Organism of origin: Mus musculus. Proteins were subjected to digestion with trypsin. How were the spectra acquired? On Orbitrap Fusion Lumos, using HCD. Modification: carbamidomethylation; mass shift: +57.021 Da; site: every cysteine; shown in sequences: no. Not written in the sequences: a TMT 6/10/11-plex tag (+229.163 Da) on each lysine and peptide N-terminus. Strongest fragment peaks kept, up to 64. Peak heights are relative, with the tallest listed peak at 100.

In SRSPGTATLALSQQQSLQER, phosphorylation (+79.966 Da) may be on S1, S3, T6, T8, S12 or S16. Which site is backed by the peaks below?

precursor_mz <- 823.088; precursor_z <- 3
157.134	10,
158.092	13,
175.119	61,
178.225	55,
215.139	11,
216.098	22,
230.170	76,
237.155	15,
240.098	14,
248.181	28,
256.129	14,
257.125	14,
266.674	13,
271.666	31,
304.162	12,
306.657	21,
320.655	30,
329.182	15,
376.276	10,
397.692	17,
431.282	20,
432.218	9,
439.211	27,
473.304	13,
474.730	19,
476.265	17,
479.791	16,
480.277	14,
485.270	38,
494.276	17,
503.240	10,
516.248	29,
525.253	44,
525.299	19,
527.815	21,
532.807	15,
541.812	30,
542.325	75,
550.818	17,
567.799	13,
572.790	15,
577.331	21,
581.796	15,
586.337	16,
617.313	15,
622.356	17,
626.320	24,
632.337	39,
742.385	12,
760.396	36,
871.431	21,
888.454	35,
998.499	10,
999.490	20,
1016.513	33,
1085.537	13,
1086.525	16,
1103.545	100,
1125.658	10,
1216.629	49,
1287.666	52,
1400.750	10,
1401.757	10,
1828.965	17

Agreement with b2++ at 237.155 and b2 at 473.304 is found for S3 but not for S1. There is a fit between b3++ at 320.655 and b5++ at 397.692 and S3, and none between b3++ at 320.655 and b5++ at 397.692 and T6. ion(s): b3++ at 320.655 and b5++ at 397.692 | fits: S3 | does not fit: T8. The modified residue is S3: SRS(+79.97)PGTATLALSQQQSLQER.

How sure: near certain
Matched peaks:
y1-NH3: 158.09
y1: 175.12
internal-TL: 215.14
internal-SQ: 216.10
intact tag: 230.17
b2++: 237.16
internal-PGT: 256.13
internal-QQ: 257.13
b3-H3PO4++: 271.67
y2: 304.16
b3++: 320.66
internal-LSQ: 329.18
b5++: 397.69
y3: 432.22
b6-H2O++: 439.21
b2: 473.30
b7-H2O++: 474.73
b8-H3PO4++: 485.27
b8-H2O++: 525.25
b9-H3PO4++: 541.81
b3-H3PO4: 542.33
b10-H3PO4++: 577.33
b9-H2O++: 581.80
b10-H2O++: 617.31
b10++: 626.32
y5: 632.34
y6-H2O: 742.39
y6: 760.40
y7-NH3: 871.43
y7: 888.45
y8-H2O: 998.50
y8-NH3: 999.49
y8: 1016.51
y9-H2O: 1085.54
y9-NH3: 1086.53
y9: 1103.55
y10: 1216.63
y11: 1287.67
y12: 1400.75
y12 isotope: 1401.76